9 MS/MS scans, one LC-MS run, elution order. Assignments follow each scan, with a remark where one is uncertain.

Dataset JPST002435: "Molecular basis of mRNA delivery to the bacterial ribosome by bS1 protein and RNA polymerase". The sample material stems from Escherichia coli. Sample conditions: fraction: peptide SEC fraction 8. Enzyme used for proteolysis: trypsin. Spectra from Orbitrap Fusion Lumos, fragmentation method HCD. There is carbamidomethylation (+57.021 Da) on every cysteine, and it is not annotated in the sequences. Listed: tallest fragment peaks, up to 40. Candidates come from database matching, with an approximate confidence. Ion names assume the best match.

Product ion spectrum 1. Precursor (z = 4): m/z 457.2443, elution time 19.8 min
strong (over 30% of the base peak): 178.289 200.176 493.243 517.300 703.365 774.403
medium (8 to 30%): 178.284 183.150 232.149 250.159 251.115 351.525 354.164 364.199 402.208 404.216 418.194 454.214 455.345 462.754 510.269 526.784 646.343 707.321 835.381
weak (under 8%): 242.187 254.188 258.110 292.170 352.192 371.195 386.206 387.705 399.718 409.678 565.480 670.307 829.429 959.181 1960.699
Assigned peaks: 703.37 = y5+ | 352.19 = y5++ | 774.40 = y6+ | 387.71 = y6++ | 364.20 = b6++ | 526.78 = b9++ | 493.24 = y8-NH3++ | 404.22 = b7-NH3++
Assignment: RLNSQQPEVAEQLWK (60%) / something else (40%)
Precursor neutral mass: 1824.948 Da

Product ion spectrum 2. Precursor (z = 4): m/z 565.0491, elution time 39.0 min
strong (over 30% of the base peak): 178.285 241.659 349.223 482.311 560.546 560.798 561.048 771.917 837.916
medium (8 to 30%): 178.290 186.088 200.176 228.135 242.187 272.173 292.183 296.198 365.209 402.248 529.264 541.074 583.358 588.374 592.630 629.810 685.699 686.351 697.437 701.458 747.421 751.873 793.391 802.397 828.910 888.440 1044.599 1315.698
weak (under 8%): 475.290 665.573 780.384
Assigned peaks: 272.17 = y2+ | 482.31 = y4+ | 241.66 = y4++ | 583.36 = y5+ | 292.18 = y5++ | 186.09 = b2+ | 629.81 = b11++ | 686.35 = b12++ | 751.87 = b13++ | 802.40 = b14++ | 837.92 = b15++ | 888.44 = b16++ | 592.63 = b16+++ | 793.39 = b14-H2O++ | 828.91 = b15-H2O++ | 560.55 = precursor-H2O++++ | 560.80 = precursor-NH3++++ | 561.05 = precursor-NH3++++ M+1
Assignment: GQQQGFHPHQLIMTATPIPR (90%)
Elemental formula: C100H157N31O27S
Cleavages seen: 8 of 19
Protein: ATP-dependent DNA helicase RecG (recG, Q8XD86)
Organism: Escherichia coli
Precursor neutral mass: 2256.167 Da

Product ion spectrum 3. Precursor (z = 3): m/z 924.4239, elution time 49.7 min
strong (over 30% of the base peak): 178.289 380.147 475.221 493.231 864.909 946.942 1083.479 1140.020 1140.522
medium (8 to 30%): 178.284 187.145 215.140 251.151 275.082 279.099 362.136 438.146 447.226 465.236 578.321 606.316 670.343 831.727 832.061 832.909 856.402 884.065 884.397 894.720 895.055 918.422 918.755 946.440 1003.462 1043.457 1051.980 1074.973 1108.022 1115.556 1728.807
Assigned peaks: 1115.56 = y11+ | 1728.81 = y17+ | 864.91 = y17++ | 946.44 = y18++ | 1003.46 = y19++ | 1083.48 = y20++ | 1140.02 = y21++ | 831.73 = y23+++ | 279.10 = b2+ | 380.15 = b3+ | 493.23 = b4+ | 606.32 = b5+ | 1043.46 = b8+ | 832.91 = y17-CH4SO++ | 856.40 = y17-NH3++ | 1074.97 = y20-NH3++ | 1108.02 = y21-CH4SO++ | 362.14 = b3-H2O+ | 475.22 = b4-H2O+ | 465.24 = a4+ | 578.32 = a5+ | 918.42 = precursor-H2O+++ | 918.76 = precursor-NH3+++ | 187.15 = int. TI-CO | 215.14 = int. TI | 275.08 = int. CN | 438.15 = int. CNY | 832.06 = y23+++ M+1 | 946.94 = y18++ M+1 | 1140.52 = y21++ M+1
Assignment: YDTIICNYPNGDMVGHTGVM[Oxidation]EAAVK (90%)
Elemental formula: C118H183N31O40S3
Cleavages seen: 8 of 24
Protein: 2,3-bisphosphoglycerate-independent phosphoglycerate mutase (gpmI, Q8XDE9)
Organism: Escherichia coli
Precursor neutral mass: 2770.250 Da

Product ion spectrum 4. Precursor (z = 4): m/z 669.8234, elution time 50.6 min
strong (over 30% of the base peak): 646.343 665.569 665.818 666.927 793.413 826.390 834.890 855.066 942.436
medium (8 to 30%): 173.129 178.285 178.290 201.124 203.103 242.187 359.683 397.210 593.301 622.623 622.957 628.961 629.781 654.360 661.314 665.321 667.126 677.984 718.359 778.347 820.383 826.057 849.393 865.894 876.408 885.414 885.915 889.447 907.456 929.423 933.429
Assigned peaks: 173.13 = y3++ | 646.34 = y6+ | 793.41 = y7+ | 397.21 = y7++ | 907.46 = y8+ | 826.06 = y21+++ | 855.07 = y22+++ | 201.12 = b2+ | 834.89 = b14++ | 885.41 = b15++ | 942.44 = b16++ | 889.45 = y8-H2O+ | 876.41 = b15-H2O++ | 933.43 = b16-H2O++ | 665.32 = precursor-H2O++++ | 665.57 = precursor-NH3++++ | 665.82 = precursor-NH3++++ M+1 | 826.39 = y21+++ M+1 | 885.92 = b15++ M+1
Assignment: ISFQIHTYEHDPAETNFGDEVVK (90%)
Elemental formula: C120H174N30O40
Cleavages seen: 7 of 22
Protein: Cys-tRNA(Pro)/Cys-tRNA(Cys) deacylase YbaK (ybaK, P0AAR3)
Organism: Escherichia coli
Precursor neutral mass: 2675.264 Da

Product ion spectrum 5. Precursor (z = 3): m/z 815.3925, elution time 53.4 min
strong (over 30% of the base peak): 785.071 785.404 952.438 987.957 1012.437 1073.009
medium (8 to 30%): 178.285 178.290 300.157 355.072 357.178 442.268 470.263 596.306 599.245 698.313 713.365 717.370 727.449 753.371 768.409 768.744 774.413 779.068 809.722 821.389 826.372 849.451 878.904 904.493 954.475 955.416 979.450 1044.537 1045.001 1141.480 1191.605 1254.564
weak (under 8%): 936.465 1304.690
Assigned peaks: 821.39 = y15++ | 878.90 = y16++ | 952.44 = y17++ | 987.96 = y18++ | 1073.01 = y20++ | 753.37 = y21+++ | 300.16 = b3+ | 357.18 = b4+ | 470.26 = b5+ | 979.45 = y18-NH3++ | 442.27 = a5+ | 809.72 = precursor-NH3+++
Assignment: ADLGIAFDGDGDRVIMVDHEGNK (90%)
Elemental formula: C103H162N30O37S
Cleavages seen: 7 of 22
Protein: Phosphoglucosamine mutase (glmM, Q8X9L2)
Organism: Escherichia coli
Precursor neutral mass: 2443.156 Da

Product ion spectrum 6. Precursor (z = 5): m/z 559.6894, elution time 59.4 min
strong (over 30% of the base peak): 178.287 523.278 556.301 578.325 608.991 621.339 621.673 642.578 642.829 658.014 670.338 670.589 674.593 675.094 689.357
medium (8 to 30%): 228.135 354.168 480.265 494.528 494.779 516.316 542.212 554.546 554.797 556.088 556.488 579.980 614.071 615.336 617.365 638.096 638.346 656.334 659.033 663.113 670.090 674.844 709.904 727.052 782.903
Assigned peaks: 480.27 = y12+++ | 523.28 = y13+++ | 556.30 = y14+++ | 579.98 = y15+++ | 608.99 = y16+++ | 658.01 = y17+++ | 228.14 = b2+ | 556.09 = precursor-H2O^5
Assignment: VQDTHELFSAVETLSHMRPLRGDR (90%)
Elemental formula: C119H192N38O38S
Cleavages seen: 7 of 23
Protein: Peptidyl-lysine N-acetyltransferase PatZ (patZ, P76594)
Organism: Escherichia coli
Precursor neutral mass: 2793.411 Da

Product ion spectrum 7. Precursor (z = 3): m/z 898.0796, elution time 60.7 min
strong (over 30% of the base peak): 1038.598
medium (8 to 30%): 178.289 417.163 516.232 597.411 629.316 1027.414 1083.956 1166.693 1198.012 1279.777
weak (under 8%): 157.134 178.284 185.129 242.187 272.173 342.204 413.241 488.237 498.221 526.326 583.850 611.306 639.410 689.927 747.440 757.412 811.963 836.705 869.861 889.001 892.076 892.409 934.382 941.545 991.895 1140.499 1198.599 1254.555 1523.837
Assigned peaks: 869.86 = y15++ | 934.38 = y16++ | 991.90 = y17++ | 1027.41 = y18++ | 1083.96 = y19++ | 1140.50 = y20++ | 1198.01 = y21++ | 1254.56 = y22++ | 836.71 = y22+++ | 185.13 = b2+ | 413.24 = b4+ | 526.33 = b5+ | 639.41 = b6+ | 157.13 = a2+ | 892.08 = precursor-H2O+++ | 892.41 = precursor-NH3+++ | 342.20 = int. LLD
Assignment: ALLDILADEKENGPEDTTQDDDM[Oxidation]K (90%)
Elemental formula: C110H178N28O48S
Cleavages seen: 8 of 23
Protein: RNA polymerase sigma factor RpoS (rpoS, P13445)
Organism: Escherichia coli
Precursor neutral mass: 2691.217 Da

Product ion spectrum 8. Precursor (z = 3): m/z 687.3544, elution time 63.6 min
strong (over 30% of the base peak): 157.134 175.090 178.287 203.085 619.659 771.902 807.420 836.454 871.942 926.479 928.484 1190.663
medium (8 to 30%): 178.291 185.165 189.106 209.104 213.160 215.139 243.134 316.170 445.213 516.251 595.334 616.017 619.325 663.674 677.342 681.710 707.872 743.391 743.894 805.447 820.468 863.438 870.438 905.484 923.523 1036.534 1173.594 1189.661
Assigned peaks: 926.48 = y16++ | 663.67 = y17+++ | 209.10 = b2+
Assignment: AHLNTLMAEMAALKENFR (60%) / something else (40%)
Precursor neutral mass: 2059.041 Da
Looks chimeric with: AMIEAGAAAVHFEDQLASVK/3 at m/z 686.69, with 203.09 = b2+ | 316.17 = b3+ | 445.21 = b4+ | 516.25 = b5+ | 1036.53 = y9+ | 1173.59 = y10+

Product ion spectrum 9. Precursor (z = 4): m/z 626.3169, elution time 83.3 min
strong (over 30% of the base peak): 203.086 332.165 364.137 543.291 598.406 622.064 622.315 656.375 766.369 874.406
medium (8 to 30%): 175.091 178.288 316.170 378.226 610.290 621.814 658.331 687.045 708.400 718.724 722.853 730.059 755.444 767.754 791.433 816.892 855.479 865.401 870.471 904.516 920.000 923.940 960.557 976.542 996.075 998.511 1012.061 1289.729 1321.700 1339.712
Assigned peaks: 998.51 = y8+ | 658.33 = y11++ | 722.85 = y12++ | 766.37 = y13++ | 816.89 = y14++ | 874.41 = y15++ | 923.94 = y16++ | 543.29 = b5+ | 656.38 = b6+ | 755.44 = b7+ | 378.23 = b7++ | 870.47 = b8+ | 865.40 = y15-H2O++ | 621.81 = precursor-H2O++++ | 622.06 = precursor-NH3++++ | 622.32 = precursor-NH3++++ M+1
Assignment: SRADLIVDTSEMSVHELAEMLR (90%)
Elemental formula: C104H176N30O37S2
Cleavages seen: 8 of 21
Protein: RNase adapter protein RapZ (rapZ, P0A896)
Organism: Escherichia coli
Precursor neutral mass: 2501.238 Da